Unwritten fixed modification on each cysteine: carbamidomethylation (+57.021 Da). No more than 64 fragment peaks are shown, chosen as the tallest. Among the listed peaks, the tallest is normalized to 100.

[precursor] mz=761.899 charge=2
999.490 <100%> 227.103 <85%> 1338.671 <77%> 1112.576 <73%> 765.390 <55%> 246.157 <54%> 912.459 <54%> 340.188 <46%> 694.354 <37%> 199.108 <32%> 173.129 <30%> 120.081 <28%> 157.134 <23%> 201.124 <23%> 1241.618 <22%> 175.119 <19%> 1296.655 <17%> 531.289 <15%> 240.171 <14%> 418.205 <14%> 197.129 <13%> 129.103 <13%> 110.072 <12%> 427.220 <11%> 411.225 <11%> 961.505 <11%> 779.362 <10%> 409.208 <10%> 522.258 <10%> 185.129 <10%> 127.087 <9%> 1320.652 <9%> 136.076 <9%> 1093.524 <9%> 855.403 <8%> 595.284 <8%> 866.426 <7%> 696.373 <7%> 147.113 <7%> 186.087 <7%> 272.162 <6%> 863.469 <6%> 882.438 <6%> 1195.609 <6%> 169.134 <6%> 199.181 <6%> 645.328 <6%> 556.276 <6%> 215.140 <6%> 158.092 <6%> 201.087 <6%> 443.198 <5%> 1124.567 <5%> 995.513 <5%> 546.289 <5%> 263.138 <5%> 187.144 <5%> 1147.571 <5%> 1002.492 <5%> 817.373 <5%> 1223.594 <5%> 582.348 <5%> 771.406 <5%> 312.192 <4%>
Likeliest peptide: ALPELSFAYLGDAR (prob. 0.99)
PTMs: none
Elemental formula: C70H107N17O21
Theoretical neutral mass: 1521.7827 Da
Explained intensity: 75%
Taxon: Enterobacter cloacae
Neutral mass: 1521.783 Da
Order not fixed by the main ion series: A1-L2, G11-D12
Fragment matches:
999.490 <100%>[y9] 227.103 <85%>[int. PE] 1338.671 <77%>[y12] 1112.576 <73%>[y10] 765.390 <55%>[y7] 246.157 <54%>[y2] 912.459 <54%>[y8] 340.188 <46%>[int. LPE] 694.354 <37%>[y6] 199.108 <32%>[int. PE-CO] 173.129 <30%>[int. LS-CO] 120.081 <28%>[imm. F] 157.134 <23%>[a2] 201.124 <23%>[int. LS] 1241.618 <22%>[y11] 175.119 <19%>[y1] 1296.655 <17%>[unassigned] 531.289 <15%>[y5] 240.171 <14%>[unassigned] 418.205 <14%>[y4] 197.129 <13%>[unassigned] 129.103 <13%>[unassigned] 110.072 <12%>[unassigned] 427.220 <11%>[int. PELS] 411.225 <11%>[b4] 961.505 <11%>[unassigned] 779.362 <10%>[unassigned] 409.208 <10%>[unassigned] 522.258 <10%>[unassigned] 185.129 <10%>[b2] 127.087 <9%>[unassigned] 1320.652 <9%>[y12-H2O] 136.076 <9%>[imm. Y] 1093.524 <9%>[unassigned] 855.403 <8%>[unassigned] 595.284 <8%>[unassigned] 866.426 <7%>[unassigned] 696.373 <7%>[unassigned] 147.113 <7%>[unassigned] 186.087 <7%>[unassigned] 272.162 <6%>[unassigned] 863.469 <6%>[unassigned] 882.438 <6%>[unassigned] 1195.609 <6%>[unassigned] 169.134 <6%>[unassigned] 199.181 <6%>[unassigned] 645.328 <6%>[int. PELSFA] 556.276 <6%>[unassigned] 215.140 <6%>[unassigned] 158.092 <6%>[y1-NH3] 201.087 <6%>[unassigned] 443.198 <5%>[unassigned] 1124.567 <5%>[unassigned] 995.513 <5%>[unassigned] 546.289 <5%>[unassigned] 263.138 <5%>[unassigned] 187.144 <5%>[unassigned] 1147.571 <5%>[unassigned] 1002.492 <5%>[unassigned] 817.373 <5%>[unassigned] 1223.594 <5%>[unassigned] 582.348 <5%>[unassigned] 771.406 <5%>[unassigned] 312.192 <4%>[unassigned]

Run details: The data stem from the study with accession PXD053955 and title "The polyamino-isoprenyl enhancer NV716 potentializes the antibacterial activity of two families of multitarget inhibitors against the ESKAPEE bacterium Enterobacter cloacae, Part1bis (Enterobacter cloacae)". The sample is from Enterobacter cloacae. Digestion protease: trypsin. Acquisition instrument: Q Exactive Plus. Charge deconvolution was applied to those fragments whose charge was readable.